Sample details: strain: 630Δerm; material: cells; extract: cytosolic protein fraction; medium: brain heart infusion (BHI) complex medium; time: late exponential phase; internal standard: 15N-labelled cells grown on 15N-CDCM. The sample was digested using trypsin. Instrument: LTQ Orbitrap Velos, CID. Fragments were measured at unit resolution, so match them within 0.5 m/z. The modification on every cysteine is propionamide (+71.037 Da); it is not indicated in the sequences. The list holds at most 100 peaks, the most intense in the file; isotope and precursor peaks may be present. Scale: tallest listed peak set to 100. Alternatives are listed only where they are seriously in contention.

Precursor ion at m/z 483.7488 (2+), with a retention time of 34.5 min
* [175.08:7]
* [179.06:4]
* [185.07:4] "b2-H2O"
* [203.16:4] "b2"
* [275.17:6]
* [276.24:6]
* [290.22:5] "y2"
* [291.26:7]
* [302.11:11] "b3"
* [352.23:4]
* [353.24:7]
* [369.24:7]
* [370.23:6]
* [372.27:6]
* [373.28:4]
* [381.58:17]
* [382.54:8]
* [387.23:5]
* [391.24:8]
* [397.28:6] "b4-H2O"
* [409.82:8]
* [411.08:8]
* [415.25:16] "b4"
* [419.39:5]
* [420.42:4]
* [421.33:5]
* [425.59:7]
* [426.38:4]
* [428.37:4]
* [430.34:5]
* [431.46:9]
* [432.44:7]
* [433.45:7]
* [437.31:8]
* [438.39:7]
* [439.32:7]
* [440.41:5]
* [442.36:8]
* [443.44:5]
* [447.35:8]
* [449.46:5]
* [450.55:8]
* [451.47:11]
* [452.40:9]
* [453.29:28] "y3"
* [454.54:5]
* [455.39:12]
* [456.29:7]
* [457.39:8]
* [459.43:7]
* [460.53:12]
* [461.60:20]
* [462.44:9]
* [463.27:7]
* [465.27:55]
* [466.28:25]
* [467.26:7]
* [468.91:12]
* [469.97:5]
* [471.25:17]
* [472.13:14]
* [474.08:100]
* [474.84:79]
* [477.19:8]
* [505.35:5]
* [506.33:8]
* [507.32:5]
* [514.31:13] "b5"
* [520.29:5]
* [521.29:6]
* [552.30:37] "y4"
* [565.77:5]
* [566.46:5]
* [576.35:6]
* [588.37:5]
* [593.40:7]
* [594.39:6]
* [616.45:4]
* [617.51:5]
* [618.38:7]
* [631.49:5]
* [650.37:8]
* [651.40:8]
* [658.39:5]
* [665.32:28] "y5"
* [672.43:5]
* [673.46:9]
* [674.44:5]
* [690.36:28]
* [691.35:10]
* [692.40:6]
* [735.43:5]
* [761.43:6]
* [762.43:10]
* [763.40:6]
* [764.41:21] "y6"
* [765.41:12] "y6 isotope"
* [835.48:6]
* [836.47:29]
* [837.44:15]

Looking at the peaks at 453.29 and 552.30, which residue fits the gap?
The distance between the peaks is 99.01, which fits the residue mass of valine (V), 99.07.

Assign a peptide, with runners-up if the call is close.
SDVIVYDR
How sure: confident
Other candidates: n/a